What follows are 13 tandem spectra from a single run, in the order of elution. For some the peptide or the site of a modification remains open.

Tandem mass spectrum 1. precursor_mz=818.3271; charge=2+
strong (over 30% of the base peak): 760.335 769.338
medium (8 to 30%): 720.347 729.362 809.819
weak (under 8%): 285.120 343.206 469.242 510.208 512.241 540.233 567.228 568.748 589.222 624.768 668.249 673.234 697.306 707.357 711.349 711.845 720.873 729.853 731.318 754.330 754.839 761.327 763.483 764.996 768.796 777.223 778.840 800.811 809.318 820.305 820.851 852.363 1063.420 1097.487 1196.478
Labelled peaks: 343.21: y3+ +PAR; 510.21: y4+ +S(ph); 567.23: y5+ +G; 852.36: y7+ +RE; 589.22: y10++ +AS(ph)S; 540.23: y10-H3PO4++; 568.75: y11-H3PO4++; 512.24: b6-H2O+; 769.34: precursor-H3PO4++; 809.32: precursor-H2O++; 809.82: precursor-NH3++
Assignment: SSVQGAS(ph)SREGS(ph)PAR
Confidence: uncertain, 45%
Other candidates: SSVQGASS(ph)REGS(ph)PAR, uncertain, 40%
Positional isomers that this scan does not fully resolve.
Protein match: BAG family molecular chaperone regulator 3 (BAG3, O95817)
Position in protein: 268-282

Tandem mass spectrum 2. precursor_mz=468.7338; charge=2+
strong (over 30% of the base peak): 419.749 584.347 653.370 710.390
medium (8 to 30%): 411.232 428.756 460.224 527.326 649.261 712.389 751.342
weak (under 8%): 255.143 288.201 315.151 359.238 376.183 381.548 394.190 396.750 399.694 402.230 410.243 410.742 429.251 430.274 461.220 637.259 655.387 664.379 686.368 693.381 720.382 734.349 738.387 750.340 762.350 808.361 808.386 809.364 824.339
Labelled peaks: 288.20: y2+ +LR; 359.24: y3+ +A; 430.27: y4+ +A; 527.33: y5+ +P; 584.35: y6+ +G; 751.34: y7+ +S(ph); 808.36: y8+ +G; 649.26: b7+; 762.35: b8+ +L; 653.37: y7-H3PO4+; 710.39: y8-H3PO4+; 255.14: b3-H3PO4+; 664.38: b8-H3PO4+; 419.75: precursor-H3PO4++; 460.22: precursor-NH3++
Assignment: KGS(ph)GPAALR
Confidence: secure, 99%
Modified residues: phosphorylation on S3
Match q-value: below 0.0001
Protein match: Mannosyl-oligosaccharide 1,2-alpha-mannosidase IA (MAN1A1, P33908)
Position in protein: 29-37

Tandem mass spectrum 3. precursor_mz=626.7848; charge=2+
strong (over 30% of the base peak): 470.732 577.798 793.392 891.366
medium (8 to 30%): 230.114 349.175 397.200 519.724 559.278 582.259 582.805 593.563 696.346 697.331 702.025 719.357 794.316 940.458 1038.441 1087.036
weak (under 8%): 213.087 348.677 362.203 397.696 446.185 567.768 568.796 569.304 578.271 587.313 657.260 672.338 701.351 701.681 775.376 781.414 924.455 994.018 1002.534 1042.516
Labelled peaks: 657.26: y6+; 794.32: y7+ +H; 891.37: y8+ +P; 446.19: y8++; 1038.44: y9+ +F; 519.72: y9++; 362.20: b3+ +TIF; 559.28: y6-H3PO4+; 696.35: y7-H3PO4+; 348.68: y7-H3PO4++; 793.39: y8-H3PO4+; 397.20: y8-H3PO4++; 940.46: y9-H3PO4+; 470.73: y9-H3PO4++; 577.80: precursor-H3PO4++; 230.11: int. TAG
Assignment: TIFPHTAGS(ph)NK
Confidence: uncertain, 50%
Other candidates: TIFPHT(ph)AGSNK, uncertain, 40%
Positional isomers that this scan does not fully resolve.
Protein match: BAR/IMD domain-containing adapter protein 2-like 1 (BAIAP2L1, Q9UHR4)
Position in protein: 346-356

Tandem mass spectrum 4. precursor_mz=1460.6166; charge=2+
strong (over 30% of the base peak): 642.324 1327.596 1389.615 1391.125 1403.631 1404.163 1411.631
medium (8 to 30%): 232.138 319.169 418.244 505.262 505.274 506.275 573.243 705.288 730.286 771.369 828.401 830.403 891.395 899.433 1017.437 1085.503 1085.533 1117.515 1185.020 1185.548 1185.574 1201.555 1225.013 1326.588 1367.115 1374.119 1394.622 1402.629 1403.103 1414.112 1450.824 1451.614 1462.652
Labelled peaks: 232.14: y2+ +GR; 319.17: y3+ +S; 418.24: y4+ +V; 505.27: y5+ +S; 642.32: y6+ +H; 771.37: y7+ +E; 828.40: y8+ +G; 899.43: y9+ +A; 1085.53: y11+ +SV; 1185.02: y26++; 1326.59: y29++ +PAD; 705.29: b8-H3PO4+; 891.40: b10-H3PO4+; 1411.63: precursor-H3PO4++; 1451.61: precursor-H2O++
Assignment: TS(ph)PADHGGSVGSESGGSAVDSVAGEHSVSGR
Confidence: uncertain, 60%
Other candidates: TSPADHGGSVGSESGGS(ph)AVDSVAGEHSVSGR, outside chance, 10%; TSPADHGGSVGS(ph)ESGGSAVDSVAGEHSVSGR, outside chance, 5%; TSPADHGGSVGSES(ph)GGSAVDSVAGEHSVSGR, outside chance, 5%
Positional isomers that this scan does not fully resolve.

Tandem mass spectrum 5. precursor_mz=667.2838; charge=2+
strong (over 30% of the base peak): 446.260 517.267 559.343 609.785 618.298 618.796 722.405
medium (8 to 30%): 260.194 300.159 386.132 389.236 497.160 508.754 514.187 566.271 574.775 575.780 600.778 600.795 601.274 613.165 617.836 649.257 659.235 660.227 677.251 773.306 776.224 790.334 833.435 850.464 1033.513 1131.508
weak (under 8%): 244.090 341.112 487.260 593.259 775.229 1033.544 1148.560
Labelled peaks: 260.19: y2+ +LK; 389.24: y3+ +E; 446.26: y4+ +G; 559.34: y5+ +I; 722.41: y6+ +Y; 850.46: y7+ +Q; 1131.51: y9+ +S(ph)N; 775.23: b6+; 833.44: y7-NH3+; 517.27: y9-H3PO4++; 1148.56: y10-H3PO4+; 574.78: y10-H3PO4++; 386.13: b4-H3PO4+; 514.19: b5-H3PO4+; 677.25: b6-H3PO4+; 790.33: b7-H3PO4+; 618.30: precursor-H3PO4++; 618.80: precursor-H3PO4++ isotope
Assignment: SDS(ph)NQYIGELK
Confidence: secure, 98%
Modified residues: phosphorylation on S3
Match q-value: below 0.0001
Protein match: Ecotropic viral integration site 5 protein homolog (EVI5, O60447)
Position in protein: 687-697

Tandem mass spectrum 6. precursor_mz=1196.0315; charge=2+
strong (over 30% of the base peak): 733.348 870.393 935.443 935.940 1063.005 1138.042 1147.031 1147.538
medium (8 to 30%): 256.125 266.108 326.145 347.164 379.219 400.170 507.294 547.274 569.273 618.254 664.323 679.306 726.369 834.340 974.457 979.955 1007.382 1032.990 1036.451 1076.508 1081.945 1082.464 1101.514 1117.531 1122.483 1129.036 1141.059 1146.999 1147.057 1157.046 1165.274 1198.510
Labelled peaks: 347.16: y3+ +GDR; 547.27: y5+ +SL; 733.35: y7+ +GE; 870.39: y8+ +H; 935.44: y19++; 1063.01: y22++ +PAS; 834.34: b9+; 1147.06: precursor-H3PO4++
Assignment: VS(ph)PASPAGSPSADFAVHGESLGDR
Confidence: favoured, 80%
Other candidates: VSPAS(ph)PAGSPSADFAVHGESLGDR, outside chance, 10%
Positional isomers that this scan does not fully resolve.
Protein match: Endosome-associated-trafficking regulator 1 (ENTR1, Q96C92)
Position in protein: 239-262

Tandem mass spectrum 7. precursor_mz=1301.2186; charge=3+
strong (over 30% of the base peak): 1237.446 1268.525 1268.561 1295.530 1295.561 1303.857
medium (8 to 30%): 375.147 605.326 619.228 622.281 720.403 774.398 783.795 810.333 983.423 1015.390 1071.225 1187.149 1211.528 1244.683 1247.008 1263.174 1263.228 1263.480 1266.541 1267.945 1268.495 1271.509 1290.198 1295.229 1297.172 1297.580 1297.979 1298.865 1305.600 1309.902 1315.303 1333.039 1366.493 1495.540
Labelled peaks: 810.33: b7+; 1268.56: precursor-H3PO4+++; 1295.23: precursor-H2O+++; 1295.56: precursor-NH3+++
Assignment: ELNSNHDGADETS(ph)EKEQQEAIEHIDEVQNEIDR
Confidence: outside chance, 25%
Other candidates: ELNS(ph)NHDGADETSEKEQQEAIEHIDEVQNEIDR, outside chance, 10%; ELNSNHDGADET(ph)SEKEQQEAIEHIDEVQNEIDR, outside chance, 10%; EQQEGVPNSDEGYWDSTT(ph)PGPEEDSSSSGKKAGIPR, outside chance, 5%

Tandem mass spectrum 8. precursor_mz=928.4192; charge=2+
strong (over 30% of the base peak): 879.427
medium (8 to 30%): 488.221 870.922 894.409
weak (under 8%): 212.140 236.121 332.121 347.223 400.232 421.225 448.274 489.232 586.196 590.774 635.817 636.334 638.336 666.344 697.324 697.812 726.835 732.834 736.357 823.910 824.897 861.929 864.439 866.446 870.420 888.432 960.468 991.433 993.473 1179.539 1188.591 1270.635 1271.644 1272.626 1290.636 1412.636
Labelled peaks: 347.22: y3+ +SLK; 448.27: y4+ +T; 636.33: y6+ +GM; 864.44: y8+ +VE; 1270.64: y12+; 635.82: y12++; 823.91: y15++ +YGR; 586.20: b4+; 332.12: b3-H3PO4+; 488.22: b4-H3PO4+; 894.41: b8-H3PO4+; 993.47: b9-H3PO4+; 1179.54: b11-H3PO4+; 879.43: precursor-H3PO4++
Assignment: (ac)-S(ph)YGRPPPDVEGMTSLK
Confidence: secure, 99%
Modified residues: acetylation on the N-terminus and phosphorylation on S1
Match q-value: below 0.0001
Protein match: Serine/arginine-rich splicing factor 2 (SRSF2, Q01130)
Position in protein: 2-17

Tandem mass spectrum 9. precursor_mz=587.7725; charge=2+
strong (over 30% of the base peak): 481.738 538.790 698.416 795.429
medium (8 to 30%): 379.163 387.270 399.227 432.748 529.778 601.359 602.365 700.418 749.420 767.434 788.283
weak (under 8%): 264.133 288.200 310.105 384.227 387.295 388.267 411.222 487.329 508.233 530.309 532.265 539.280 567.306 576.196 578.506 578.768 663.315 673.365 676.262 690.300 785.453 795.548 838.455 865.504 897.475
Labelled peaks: 288.20: y2+ +LR; 387.27: y3+ +V; 601.36: y5+ +DV; 698.42: y6+ +P; 481.74: y8++ +PS(ph); 532.27: y9++ +T; 788.28: b7+; 767.43: y7-H3PO4+; 384.23: y7-H3PO4++; 432.75: y8-H3PO4++; 379.16: b4-H3PO4+; 690.30: b7-H3PO4+; 538.79: precursor-H3PO4++; 578.77: precursor-H2O++; 411.22: int. PDVV
Assignment: (pyro)-QTPS(ph)PDVVLR
Confidence: secure, 99%
Modified residues: cyclisation to pyroglutamate on the N-terminus and phosphorylation on S4
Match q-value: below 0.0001
Protein match: LIM and calponin homology domains-containing protein 1 (LIMCH1, Q9UPQ0)
Position in protein: 214-223

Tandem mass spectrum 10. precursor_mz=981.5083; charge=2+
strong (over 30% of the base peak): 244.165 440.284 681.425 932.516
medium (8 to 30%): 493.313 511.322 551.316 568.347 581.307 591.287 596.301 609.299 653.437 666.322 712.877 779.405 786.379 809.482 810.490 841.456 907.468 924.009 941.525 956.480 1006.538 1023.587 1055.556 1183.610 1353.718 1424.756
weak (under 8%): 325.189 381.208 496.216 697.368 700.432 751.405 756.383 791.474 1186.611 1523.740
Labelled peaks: 244.17: y2+ +PK; 440.28: y4+ +PV; 568.35: y5+ +Q; 681.43: y6+ +I; 841.46: y7+ +C(cam); 956.48: y8+ +D; 1055.56: y9+ +V; 1183.61: y10+ +Q; 1353.72: y12+ +GI; 496.22: b4+; 609.30: b5+ +I; 666.32: b6+ +G; 779.41: b7+ +I; 907.47: b8+ +Q; 1006.54: b9+ +V; 551.32: y5-NH3+; 511.32: b5-H3PO4+; 591.29: b5-H2O+; 809.48: b8-H3PO4+; 1023.59: b10-H3PO4+; 1424.76: b13-H3PO4+; 712.88: b13-H3PO4++; 581.31: a5+; 751.41: a7+; 932.52: precursor-H3PO4++; 325.19: int. QPV
Assignment: KLS(ph)SIGIQVDC(cam)IQPVPK
Confidence: probable, 85%
Other candidates: KLSS(ph)IGIQVDC(cam)IQPVPK, outside chance, 15%
Positional isomers that this scan does not fully resolve.
Modified residues: phosphorylation on S3 and carbamidomethylation on C11
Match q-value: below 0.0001
Protein match: Disks large-associated protein 4 (DLGAP4, Q9Y2H0)
Position in protein: 663-679

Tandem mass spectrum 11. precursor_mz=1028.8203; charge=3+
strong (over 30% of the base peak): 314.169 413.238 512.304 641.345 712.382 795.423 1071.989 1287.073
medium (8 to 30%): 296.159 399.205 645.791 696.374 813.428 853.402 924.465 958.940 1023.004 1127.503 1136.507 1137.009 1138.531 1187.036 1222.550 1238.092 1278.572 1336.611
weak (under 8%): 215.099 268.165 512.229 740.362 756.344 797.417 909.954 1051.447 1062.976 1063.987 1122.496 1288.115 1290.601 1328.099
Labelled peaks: 399.21: y3+ +SHR; 696.37: y6+ +PSL; 1051.45: y9+ +STS(ph); 1122.50: y10+ +A; 645.79: y12++ +PA; 958.94: y19++; 1071.99: y21++ +PE; 1136.51: y22++ +E; 1187.04: y23++ +T; 1222.55: y24++ +A; 1287.07: y25++ +E; 1336.61: y26++ +V; 215.10: b2+ +(ac)-AT; 314.17: b3+ +V; 413.24: b4+ +V; 512.30: b5+ +V; 641.35: b6+ +E; 712.38: b7+ +A; 813.43: b8+ +T; 909.95: y19-H3PO4++; 1023.00: y21-H3PO4++; 1062.98: y21-H2O++; 1127.50: y22-H2O++; 1238.09: y25-H3PO4++; 1278.57: y25-NH3++; 1328.10: y26-NH3++; 296.16: b3-H2O+; 795.42: b8-H2O+; 924.47: b9-H2O+; 1137.01: y22++ isotope
Assignment: (ac)-ATVVVEATEPEPSGSIANPAASTS(ph)PSLSHR
Confidence: favoured, 65%
Other candidates: (ac)-ATVVVEATEPEPSGSIANPAAS(ph)TSPSLSHR, outside chance, 15%; (ac)-ATVVVEATEPEPSGSIANPAAST(ph)SPSLSHR, outside chance, 5%
Positional isomers that this scan does not fully resolve.
Protein match: Microtubule-associated protein 1B (MAP1B, P46821)
Position in protein: 2-31

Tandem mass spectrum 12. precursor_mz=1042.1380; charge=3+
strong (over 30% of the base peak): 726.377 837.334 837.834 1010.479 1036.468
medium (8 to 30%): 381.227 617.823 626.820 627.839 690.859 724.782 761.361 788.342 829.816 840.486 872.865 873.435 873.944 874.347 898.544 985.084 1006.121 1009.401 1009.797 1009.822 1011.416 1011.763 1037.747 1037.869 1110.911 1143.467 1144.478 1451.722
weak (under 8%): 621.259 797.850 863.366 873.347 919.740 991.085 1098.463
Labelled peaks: 863.37: y9+; 724.78: y14++; 837.33: y16++ +PQ; 872.87: y17++ +A; 840.49: b8+; 626.82: b11++ +PWE; 690.86: b13++ +GA; 726.38: b14++ +A; 788.34: y8-H2O+; 617.82: b11-H2O++; 873.44: b17-H3PO4++; 1036.47: precursor-NH3+++; 837.83: y16++ isotope; 873.94: b17-H3PO4++ isotope
Assignment: KPSLVSDLPWEGAAPQS(ph)PSFSGSEDSGSPK
Confidence: outside chance, 15%
Other candidates: KPSLVSDLPWEGAAPQSPSFS(ph)GSEDSGSPK, outside chance, 15%; KPSLVSDLPWEGAAPQSPS(ph)FSGSEDSGSPK, outside chance, 15%; KPSLVSDLPWEGAAPQSPSFSGSEDSGS(ph)PK, outside chance, 5%
Positional isomers that this scan does not fully resolve.

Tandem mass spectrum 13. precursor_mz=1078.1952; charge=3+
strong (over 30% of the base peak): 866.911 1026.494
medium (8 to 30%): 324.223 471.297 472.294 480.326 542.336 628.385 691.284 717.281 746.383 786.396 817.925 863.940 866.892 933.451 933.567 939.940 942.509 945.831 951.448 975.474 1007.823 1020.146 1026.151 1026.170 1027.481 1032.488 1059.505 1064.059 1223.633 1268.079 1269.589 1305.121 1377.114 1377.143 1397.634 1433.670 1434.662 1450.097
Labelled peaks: 866.91: y15++; 1268.08: y22++; 1377.14: y24++ +FA; 1433.67: y25++ +I; 1026.17: y27+++ +PI; 480.33: b5+; 942.51: b9+; 817.93: y15-H3PO4++
Assignment: GVPIIFADELDDSKPPPSSS(ph)MPLILQEEK
Confidence: outside chance, 35%
Other candidates: GVPIIFADELDDSKPPPSS(ph)SMPLILQEEK, outside chance, 15%; GVPIIFADELDDSKPPPS(ph)SSMPLILQEEK, outside chance, 10%
Positional isomers that this scan does not fully resolve.

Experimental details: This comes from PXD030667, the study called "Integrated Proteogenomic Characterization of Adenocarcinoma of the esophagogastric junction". The sample was sourced from Homo sapiens. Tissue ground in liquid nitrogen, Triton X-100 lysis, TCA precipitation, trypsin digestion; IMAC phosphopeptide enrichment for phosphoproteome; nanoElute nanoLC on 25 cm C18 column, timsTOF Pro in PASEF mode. Cleavage enzyme: trypsin.